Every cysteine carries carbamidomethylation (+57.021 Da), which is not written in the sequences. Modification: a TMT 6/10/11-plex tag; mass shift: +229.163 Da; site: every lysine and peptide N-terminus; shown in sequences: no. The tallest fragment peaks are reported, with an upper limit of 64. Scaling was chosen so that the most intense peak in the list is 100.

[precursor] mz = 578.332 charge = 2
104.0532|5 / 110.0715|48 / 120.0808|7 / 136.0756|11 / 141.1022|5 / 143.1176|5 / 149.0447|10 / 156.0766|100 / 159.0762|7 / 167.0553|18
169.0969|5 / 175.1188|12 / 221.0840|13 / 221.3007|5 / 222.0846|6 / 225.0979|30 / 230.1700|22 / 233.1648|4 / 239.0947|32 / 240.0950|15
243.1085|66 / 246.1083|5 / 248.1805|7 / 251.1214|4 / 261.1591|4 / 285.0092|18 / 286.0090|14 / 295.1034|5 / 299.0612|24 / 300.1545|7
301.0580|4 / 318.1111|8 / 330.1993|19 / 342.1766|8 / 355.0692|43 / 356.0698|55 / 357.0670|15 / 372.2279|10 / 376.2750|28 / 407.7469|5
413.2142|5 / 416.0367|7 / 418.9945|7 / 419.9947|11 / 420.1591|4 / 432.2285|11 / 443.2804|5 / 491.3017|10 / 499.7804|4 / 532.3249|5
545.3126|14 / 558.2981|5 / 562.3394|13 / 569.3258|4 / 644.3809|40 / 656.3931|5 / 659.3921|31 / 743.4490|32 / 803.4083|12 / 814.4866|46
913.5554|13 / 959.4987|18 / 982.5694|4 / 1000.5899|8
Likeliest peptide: SDLVVAVSH (confidence 99%)
Share of listed intensity explained: 44%
Bonds covered: 7 of 8
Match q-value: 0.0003
Protein match: Uncharacterized protein (DQK91_20850, A0A6P1ZBG6)
Position in protein: 122-130
Interpreted peaks: 110.0715 -> imm(H), 156.0766 -> y1, 225.0979 -> y2-H2O, 230.1700 -> intact tag, 243.1085 -> y2, 342.1766 -> y3, 413.2142 -> y4, 432.2285 -> b2, 545.3126 -> b3, 569.3258 -> precursor-H2O++, 644.3809 -> b4, 743.4490 -> b5, 814.4866 -> b6, 913.5554 -> b7, 982.5694 -> b8-H2O, 1000.5899 -> b8

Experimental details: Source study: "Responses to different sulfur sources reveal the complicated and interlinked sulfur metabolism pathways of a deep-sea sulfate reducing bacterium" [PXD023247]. Sample origin: Oceanidesulfovibrio marinus. The protease used was trypsin. The peptide ions were fragmented by HCD; the mass spectrometer was Q Exactive Plus.